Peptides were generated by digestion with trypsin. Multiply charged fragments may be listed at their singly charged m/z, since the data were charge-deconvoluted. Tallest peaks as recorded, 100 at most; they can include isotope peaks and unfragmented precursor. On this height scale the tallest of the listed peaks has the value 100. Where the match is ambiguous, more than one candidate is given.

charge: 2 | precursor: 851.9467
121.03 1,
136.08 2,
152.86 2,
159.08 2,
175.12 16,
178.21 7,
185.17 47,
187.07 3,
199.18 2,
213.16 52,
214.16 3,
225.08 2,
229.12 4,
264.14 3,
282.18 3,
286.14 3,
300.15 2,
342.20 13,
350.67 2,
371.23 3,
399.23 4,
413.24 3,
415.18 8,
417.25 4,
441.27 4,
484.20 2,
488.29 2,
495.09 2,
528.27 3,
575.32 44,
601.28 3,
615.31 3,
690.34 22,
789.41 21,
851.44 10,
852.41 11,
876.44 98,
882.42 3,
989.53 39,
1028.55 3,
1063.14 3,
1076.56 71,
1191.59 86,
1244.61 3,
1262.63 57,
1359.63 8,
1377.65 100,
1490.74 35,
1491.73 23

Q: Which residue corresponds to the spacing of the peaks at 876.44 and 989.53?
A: Here the gap is 113.09, a match for leucine or isoleucine (L/I) with its residue mass of 113.08.

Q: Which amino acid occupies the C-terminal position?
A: Arginine, written R.

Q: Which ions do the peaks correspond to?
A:
y1: 175.12
y3: 417.25
y4: 488.29
y5: 575.32
y6: 690.34
y7: 789.41
y8: 876.44
y9: 989.53
y10: 1076.56
y11: 1191.59
y12: 1262.63
y13: 1377.65
y14: 1490.74
b2: 213.16
b4: 441.27
y12-H2O: 1244.61
y13-H2O: 1359.63
a2: 185.17
int(SA): 159.08
int(DA): 187.07
int(LD): 229.12
int(LDA): 300.15
int(LLD): 342.20
int(LLDA): 413.24
int(LDAD): 415.18
b2 13C: 214.16
y14 13C: 1491.73

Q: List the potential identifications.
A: {"VLLDADSLSVDSALER": 0.99}

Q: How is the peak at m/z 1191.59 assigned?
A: m/z 1191.59: y11, the last 11 residues (DSLSVDSALER), charge 1+.